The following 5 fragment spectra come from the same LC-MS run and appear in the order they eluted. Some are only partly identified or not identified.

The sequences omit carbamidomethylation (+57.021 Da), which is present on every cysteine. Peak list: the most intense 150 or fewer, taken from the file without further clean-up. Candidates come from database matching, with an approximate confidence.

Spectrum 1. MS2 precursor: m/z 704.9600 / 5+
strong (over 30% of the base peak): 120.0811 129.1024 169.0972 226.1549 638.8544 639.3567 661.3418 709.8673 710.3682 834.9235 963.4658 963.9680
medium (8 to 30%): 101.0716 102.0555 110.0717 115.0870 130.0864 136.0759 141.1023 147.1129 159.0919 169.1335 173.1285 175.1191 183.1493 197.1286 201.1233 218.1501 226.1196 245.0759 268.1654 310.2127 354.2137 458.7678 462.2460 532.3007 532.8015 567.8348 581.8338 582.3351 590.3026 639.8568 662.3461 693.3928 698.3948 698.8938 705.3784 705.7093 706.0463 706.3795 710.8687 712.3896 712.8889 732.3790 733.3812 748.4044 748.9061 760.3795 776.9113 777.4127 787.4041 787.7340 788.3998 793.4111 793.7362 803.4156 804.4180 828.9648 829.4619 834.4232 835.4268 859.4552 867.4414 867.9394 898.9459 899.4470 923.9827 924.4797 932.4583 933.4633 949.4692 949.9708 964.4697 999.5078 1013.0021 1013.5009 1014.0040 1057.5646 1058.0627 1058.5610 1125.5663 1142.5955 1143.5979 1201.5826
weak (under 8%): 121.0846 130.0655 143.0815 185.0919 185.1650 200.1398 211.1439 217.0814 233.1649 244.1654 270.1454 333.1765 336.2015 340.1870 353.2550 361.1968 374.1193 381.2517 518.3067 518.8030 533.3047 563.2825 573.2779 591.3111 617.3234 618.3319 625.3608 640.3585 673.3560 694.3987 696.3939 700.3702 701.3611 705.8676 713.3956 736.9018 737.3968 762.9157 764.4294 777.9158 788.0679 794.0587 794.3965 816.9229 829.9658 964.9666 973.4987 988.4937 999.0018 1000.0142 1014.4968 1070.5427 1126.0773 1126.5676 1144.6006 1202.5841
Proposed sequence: ARRPHNAIFVNFEDEEVPKQ[Deamidated]PLEAAAQTWR [0.70] / ARRPHNAIFVNFEDEEVPKQPLEAAAQTWR with an M+1 precursor [0.30]
Deamidation and a 13C precursor both add about 1 Da.
Matched peaks (first sequence): y1 (175.1191); y2 (361.1968); y3 (462.2460); y4 (590.3026); y5 (661.3418); y6 (732.3790); y7 (803.4156); y8 (932.4583); y10 (1142.5955); y12++ (700.3702); b8++ (458.7678); b9++ (532.3007); b10++ (581.8338); b11++ (638.8544); b12++ (712.3896); b13++ (776.9113); b14++ (834.4232); b15++ (898.9459); b16++ (963.4658); b17++ (1013.0021); b19++ (1125.5663); y4-NH3 (573.2779); y10-NH3++ (563.2825); precursor-H2O^5 (701.3611); int(Q[Deamidated]PL) (340.1870); int(EDE) (374.1193); imm(Q) (101.0716); imm(E) (102.0555); imm(H) (110.0717); imm(F) (120.0811); imm(W) (159.0919); imm(F) 13C (121.0846); b9++ 13C (532.8015); b9++ 13C2 (533.3047); b10++ 13C (582.3351); y4 13C (591.3111); b11++ 13C (639.3567); b11++ 13C2 (639.8568); b11++ 13C3 (640.3585); y5 13C (662.3461); b12++ 13C (712.8889); b12++ 13C2 (713.3956); y6 13C (733.3812); b13++ 13C (777.4127); b13++ 13C2 (777.9158); y7 13C (804.4180); b14++ 13C (834.9235); b14++ 13C2 (835.4268); b15++ 13C (899.4470); y8 13C (933.4633); b16++ 13C (963.9680); b16++ 13C2 (964.4697); b16++ 13C3 (964.9666); b17++ 13C (1013.5009); b17++ 13C2 (1014.0040); b17++ 13C3 (1014.4968); b19++ 13C (1126.0773); y10 13C (1143.5979); y10 13C2 (1144.6006)

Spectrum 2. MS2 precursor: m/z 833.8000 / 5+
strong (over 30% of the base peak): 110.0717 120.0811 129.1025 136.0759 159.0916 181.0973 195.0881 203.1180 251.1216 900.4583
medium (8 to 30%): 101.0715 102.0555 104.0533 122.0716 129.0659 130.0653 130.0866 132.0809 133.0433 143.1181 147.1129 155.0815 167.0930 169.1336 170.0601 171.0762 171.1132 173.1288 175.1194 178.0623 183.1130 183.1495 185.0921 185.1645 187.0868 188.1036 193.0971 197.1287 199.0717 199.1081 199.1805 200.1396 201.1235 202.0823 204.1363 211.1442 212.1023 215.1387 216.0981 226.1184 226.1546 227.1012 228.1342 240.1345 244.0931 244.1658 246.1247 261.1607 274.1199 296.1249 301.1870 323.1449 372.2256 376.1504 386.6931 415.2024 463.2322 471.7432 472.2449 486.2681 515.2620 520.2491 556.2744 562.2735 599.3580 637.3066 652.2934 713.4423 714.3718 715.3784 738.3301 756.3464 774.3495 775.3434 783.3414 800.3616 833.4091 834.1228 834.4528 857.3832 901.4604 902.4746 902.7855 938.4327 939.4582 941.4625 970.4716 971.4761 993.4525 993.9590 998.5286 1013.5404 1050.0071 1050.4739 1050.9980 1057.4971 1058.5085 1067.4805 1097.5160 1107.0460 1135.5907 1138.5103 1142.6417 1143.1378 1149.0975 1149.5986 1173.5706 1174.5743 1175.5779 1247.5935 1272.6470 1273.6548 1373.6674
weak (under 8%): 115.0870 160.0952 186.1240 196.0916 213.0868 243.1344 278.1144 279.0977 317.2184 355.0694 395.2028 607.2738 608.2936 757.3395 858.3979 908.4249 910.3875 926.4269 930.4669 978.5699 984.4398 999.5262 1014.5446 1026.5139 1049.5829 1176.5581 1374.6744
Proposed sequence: GHQKEGYGLSWNSNLSGHLLSASDDHTVCLWDINAGPK with an M+1 precursor [0.85]
Matched peaks: y1 (147.1129); y2 (244.1658); y3 (301.1870); y4 (372.2256); y5 (486.2681); y6 (599.3580); y7 (714.3718); y8 (900.4583); y9 (1013.5404); y10 (1173.5706); y11 (1272.6470); y12 (1373.6674); y18++ (993.4525); y19++ (1050.0071); y32+++ (1176.5581); b2 (195.0881); b3 (323.1449); b6 (637.3066); b7 (800.3616); b8 (857.3832); b9 (970.4716); b10 (1057.4971); b11+++ (415.2024); b14+++ (520.2491); b17++ (908.4249); y1-H2O (129.1025); y1-NH3 (130.0866); y2-H2O (226.1546); y18-H2O++ (984.4398); y20-H2O++ (1097.5160); b5-H2O (562.2735); b7-NH3 (783.3414); a2 (167.0930); int(AG) (129.0659); int(GL-CO) (143.1181); int(GP) (155.0815); int(GL) (171.1132); int(LS-CO) (173.1288); int(LS-H2O) (183.1130); int(NL-CO) (200.1396); int(LS) (201.1235); int(NS) (202.0823); int(AGP) (226.1184); int(NL) (228.1342); int(SW-CO) (246.1247); int(SW) (274.1199); int(GYG) (278.1144); int(LSGH) (395.2028); imm(Q) (101.0715); imm(E) (102.0555); imm(H) (110.0717); imm(C(cam)) (133.0433); imm(Y) (136.0759); imm(W) (159.0916); imm(W) 13C (160.0952); b2 13C (196.0916); y7 13C (715.3784); y8 13C (901.4604); b9 13C (971.4761); y18++ 13C (993.9590); y9 13C (1014.5446); b10 13C (1058.5085); y10 13C (1174.5743); y10 13C2 (1175.5779); y11 13C (1273.6548); y12 13C (1374.6744)

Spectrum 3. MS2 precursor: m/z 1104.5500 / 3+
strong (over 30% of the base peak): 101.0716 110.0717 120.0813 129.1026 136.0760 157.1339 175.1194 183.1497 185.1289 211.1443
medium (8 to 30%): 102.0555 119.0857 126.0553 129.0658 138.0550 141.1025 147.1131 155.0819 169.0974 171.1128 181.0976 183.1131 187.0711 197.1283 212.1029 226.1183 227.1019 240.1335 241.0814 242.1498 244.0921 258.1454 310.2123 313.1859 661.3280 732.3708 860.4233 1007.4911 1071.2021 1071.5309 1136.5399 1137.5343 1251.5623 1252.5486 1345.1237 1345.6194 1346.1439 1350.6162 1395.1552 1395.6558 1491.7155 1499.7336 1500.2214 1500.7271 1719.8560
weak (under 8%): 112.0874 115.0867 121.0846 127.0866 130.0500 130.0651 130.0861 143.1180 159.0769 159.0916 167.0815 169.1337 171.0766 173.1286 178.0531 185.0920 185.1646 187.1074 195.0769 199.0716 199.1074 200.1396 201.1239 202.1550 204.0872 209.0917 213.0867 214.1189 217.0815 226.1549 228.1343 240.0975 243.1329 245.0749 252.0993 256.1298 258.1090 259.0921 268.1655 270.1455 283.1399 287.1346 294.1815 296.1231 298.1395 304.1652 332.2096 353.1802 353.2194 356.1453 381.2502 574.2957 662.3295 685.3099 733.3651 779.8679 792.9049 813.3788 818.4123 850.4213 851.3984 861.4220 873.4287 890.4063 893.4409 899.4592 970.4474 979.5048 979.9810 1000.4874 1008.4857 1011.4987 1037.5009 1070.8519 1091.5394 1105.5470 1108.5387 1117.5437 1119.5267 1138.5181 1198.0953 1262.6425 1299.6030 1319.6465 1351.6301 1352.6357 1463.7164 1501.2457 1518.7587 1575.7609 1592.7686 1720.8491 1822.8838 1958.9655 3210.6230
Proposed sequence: ALQPIVSEEEWAHTKQLVDEFQASGGVGER with an M+1 precursor [0.90]
Matched peaks: y1 (175.1194); y2 (304.1652); y3++ (181.0976); y6 (574.2957); y7 (661.3280); y8 (732.3708); y9 (860.4233); y10 (1007.4911); y11 (1136.5399); y12 (1251.5623); y14 (1463.7164); y24++ (1345.1237); y27++ (1499.7336); b2 (185.1289); b3 (313.1859); y2-NH3 (287.1346); a2 (157.1339); int(GGV) (214.1189); int(PIV) (310.2123); imm(Q) (101.0716); imm(E) (102.0555); imm(H) (110.0717); imm(R-NH3) (112.0874); imm(F) (120.0813); imm(W) (159.0916); imm(F) 13C (121.0846); y7 13C (662.3295); y9 13C (861.4220); y10 13C (1008.4857); y11 13C (1137.5343); y24++ 13C (1345.6194)

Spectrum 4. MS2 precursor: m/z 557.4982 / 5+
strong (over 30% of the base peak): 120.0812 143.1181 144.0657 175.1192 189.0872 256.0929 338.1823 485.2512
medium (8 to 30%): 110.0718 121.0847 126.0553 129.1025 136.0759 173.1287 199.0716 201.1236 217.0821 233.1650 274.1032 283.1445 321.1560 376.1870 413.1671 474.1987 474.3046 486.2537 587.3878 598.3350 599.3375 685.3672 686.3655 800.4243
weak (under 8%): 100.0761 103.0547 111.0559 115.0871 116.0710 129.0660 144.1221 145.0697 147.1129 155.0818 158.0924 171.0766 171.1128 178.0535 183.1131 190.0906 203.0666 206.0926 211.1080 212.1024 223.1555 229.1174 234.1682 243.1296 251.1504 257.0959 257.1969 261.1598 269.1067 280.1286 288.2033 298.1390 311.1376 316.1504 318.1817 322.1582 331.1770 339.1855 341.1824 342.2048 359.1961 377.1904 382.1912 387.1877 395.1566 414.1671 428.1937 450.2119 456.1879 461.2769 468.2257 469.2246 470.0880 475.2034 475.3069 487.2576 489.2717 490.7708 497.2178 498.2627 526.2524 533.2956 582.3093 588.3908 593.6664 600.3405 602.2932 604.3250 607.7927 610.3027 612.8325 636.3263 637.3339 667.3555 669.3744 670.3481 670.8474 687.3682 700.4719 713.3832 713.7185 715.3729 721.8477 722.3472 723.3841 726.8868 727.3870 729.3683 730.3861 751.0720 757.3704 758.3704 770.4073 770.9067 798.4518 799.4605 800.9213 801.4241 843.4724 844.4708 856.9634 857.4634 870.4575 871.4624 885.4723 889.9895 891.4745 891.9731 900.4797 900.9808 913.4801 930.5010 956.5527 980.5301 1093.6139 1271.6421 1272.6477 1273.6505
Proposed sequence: DTGIFLDLMHLKKPGGFDISLFYR [0.90]
Matched peaks: y1 (175.1192); y2 (338.1823); y3 (485.2512); y3++ (243.1296); y4 (598.3350); y5 (685.3672); y6 (798.4518); y7 (913.4801); y11 (1271.6421); y11++ (636.3263); b2 (217.0821); b3 (274.1032); b4 (387.1877); b23+++ (870.4575); y1-NH3 (158.0924); y2-NH3 (321.1560); y3-NH3 (468.2257); y5-H2O (667.3555); b2-H2O (199.0716); b3-H2O (256.0929); a2 (189.0872); int(GI-CO) (143.1181); int(PG) (155.0818); int(GI) (171.1128); int(IS-CO) (173.1287); int(IS-H2O) (183.1131); int(IS) (201.1236); int(PGG) (212.1024); int(HL-CO) (223.1555); int(LD) (229.1174); int(IF-CO) (233.1650); int(HL) (251.1504); int(KK) (257.1969); int(IF) (261.1598); int(MH) (269.1067); int(FY-CO) (283.1445); int(DIS-H2O) (298.1390); int(FY) (311.1376); int(DIS) (316.1504); int(GIF) (318.1817); int(LDL) (342.2048); int(FLD) (376.1870); int(LMH) (382.1912); int(ISLF) (461.2769); int(PGGFD) (474.1987); int(IFLD) (489.2717); int(DLMH) (497.2178); imm(H) (110.0718); imm(F) (120.0812); imm(Y) (136.0759); imm(F) 13C (121.0847); int(GI-CO) 13C (144.1221); a2 13C (190.0906); int(IF-CO) 13C (234.1682); b3-H2O 13C (257.0959); y2-NH3 13C (322.1582); y2 13C (339.1855); int(FLD) 13C (377.1904); y3-NH3 13C (469.2246); int(PGGFD) 13C (475.2034); y3 13C (486.2537); y3 13C2 (487.2576); y4 13C (599.3375); y4 13C2 (600.3405); y5 13C (686.3655); y5 13C2 (687.3682); y6 13C (799.4605); y11 13C (1272.6477); y11 13C2 (1273.6505)

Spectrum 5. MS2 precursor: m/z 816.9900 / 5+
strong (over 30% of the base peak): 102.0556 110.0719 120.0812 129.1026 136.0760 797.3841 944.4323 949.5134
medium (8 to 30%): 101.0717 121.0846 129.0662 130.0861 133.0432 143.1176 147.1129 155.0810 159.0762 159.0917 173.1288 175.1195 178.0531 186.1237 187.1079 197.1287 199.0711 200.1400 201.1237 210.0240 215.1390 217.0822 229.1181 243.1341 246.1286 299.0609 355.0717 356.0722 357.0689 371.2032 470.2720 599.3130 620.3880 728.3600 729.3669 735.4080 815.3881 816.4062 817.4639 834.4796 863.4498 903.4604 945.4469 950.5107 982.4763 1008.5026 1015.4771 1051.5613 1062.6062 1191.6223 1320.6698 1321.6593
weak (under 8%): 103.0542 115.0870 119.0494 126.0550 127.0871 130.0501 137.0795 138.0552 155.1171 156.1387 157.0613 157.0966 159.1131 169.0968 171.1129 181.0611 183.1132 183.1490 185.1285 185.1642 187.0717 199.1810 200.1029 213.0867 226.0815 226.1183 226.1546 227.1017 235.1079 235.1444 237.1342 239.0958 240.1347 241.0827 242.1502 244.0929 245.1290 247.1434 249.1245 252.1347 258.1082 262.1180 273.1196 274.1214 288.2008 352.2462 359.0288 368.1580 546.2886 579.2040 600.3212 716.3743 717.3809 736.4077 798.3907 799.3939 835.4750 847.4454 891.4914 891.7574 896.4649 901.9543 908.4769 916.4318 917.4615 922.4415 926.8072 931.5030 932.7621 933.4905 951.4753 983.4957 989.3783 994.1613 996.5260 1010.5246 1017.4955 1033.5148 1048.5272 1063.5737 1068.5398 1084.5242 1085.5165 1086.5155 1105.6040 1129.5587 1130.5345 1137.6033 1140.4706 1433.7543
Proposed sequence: RVDVEESEASSSVSISHSASATGN[Deamidated]VCIEEIDVDGKFIR [0.85]
Matched peaks: y1 (175.1195); y2 (288.2008); y5 (620.3880); y6 (735.4080); y7 (834.4796); y8 (949.5134); y9 (1062.6062); y10 (1191.6223); y11 (1320.6698); y12 (1433.7543); y12++ (717.3809); y17++ (983.4957); b3 (371.2032); b4 (470.2720); b5 (599.3130); b6 (728.3600); b7 (815.3881); b8 (944.4323); b9 (1015.4771); y8-H2O (931.5030); b2-NH3++ (120.0812); b7-H2O (797.3841); a8 (916.4318); imm(E) (102.0556); imm(H) (110.0719); imm(C(cam)) (133.0432); b5 13C (600.3212); b6 13C (729.3669); y6 13C (736.4077); b7-H2O 13C (798.3907); b7-H2O 13C2 (799.3939); y8 13C (950.5107)

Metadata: Sample organism: Homo sapiens. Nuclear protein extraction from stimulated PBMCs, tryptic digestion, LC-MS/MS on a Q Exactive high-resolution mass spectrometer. Conditions of this sample: material: peripheral blood mononuclear cells; treatment: inflammatory stimulation; extract: nuclear proteins; method: Q Exactive LC-MS/MS. Digestion enzyme: trypsin. Fragmentation mode: HCD.